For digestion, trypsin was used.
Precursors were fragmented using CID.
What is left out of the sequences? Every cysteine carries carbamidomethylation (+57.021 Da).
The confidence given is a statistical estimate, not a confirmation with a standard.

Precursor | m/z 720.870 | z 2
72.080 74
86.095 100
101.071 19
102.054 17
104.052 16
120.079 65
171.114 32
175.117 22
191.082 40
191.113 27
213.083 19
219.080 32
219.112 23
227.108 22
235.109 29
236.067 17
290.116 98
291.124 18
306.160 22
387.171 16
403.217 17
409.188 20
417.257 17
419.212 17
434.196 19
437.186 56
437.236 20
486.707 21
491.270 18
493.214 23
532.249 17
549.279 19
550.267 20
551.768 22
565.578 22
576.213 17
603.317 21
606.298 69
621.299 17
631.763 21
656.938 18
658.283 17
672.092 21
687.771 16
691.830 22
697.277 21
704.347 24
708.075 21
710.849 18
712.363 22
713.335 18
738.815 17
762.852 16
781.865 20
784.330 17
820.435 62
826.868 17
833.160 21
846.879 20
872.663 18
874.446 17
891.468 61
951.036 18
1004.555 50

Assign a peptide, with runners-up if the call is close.
SMAFIATLGSVGMR (near certain)

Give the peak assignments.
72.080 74 imm V
86.095 100 imm L/I
101.071 19 unassigned
102.054 17 unassigned
104.052 16 imm M
120.079 65 imm F
171.114 32 internal LG
175.117 22 y(1)
191.082 40 a(2)
191.113 27 unassigned
213.083 19 unassigned
219.080 32 b(2)
219.112 23 internal AF
227.108 22 unassigned
235.109 29 unassigned
236.067 17 unassigned
290.116 98 b(3)
291.124 18 unassigned
306.160 22 y(2)
387.171 16 unassigned
403.217 17 unassigned
409.188 20 a(4)
417.257 17 unassigned
419.212 17 unassigned
434.196 19 unassigned
437.186 56 b(4)
437.236 20 y(9)-H2O++
486.707 21 unassigned
491.270 18 unassigned
493.214 23 unassigned
532.249 17 b(5)-H2O
549.279 19 y(5)
550.267 20 b(5)
551.768 22 unassigned
565.578 22 unassigned
576.213 17 unassigned
603.317 21 y(12)-NH3++
606.298 69 y(6)
621.299 17 b(6)
631.763 21 unassigned
656.938 18 unassigned
658.283 17 unassigned
672.092 21 unassigned
687.771 16 unassigned
691.830 22 unassigned
697.277 21 unassigned
704.347 24 b(7)-H2O
708.075 21 unassigned
710.849 18 unassigned
712.363 22 precursor-NH3++
713.335 18 unassigned
738.815 17 unassigned
762.852 16 unassigned
781.865 20 unassigned
784.330 17 unassigned
820.435 62 y(8)
826.868 17 unassigned
833.160 21 unassigned
846.879 20 unassigned
872.663 18 unassigned
874.446 17 b(9)-H2O
891.468 61 y(9)
951.036 18 unassigned
1004.555 50 y(10)

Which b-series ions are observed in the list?
b2, b3, b4, b5 and b6.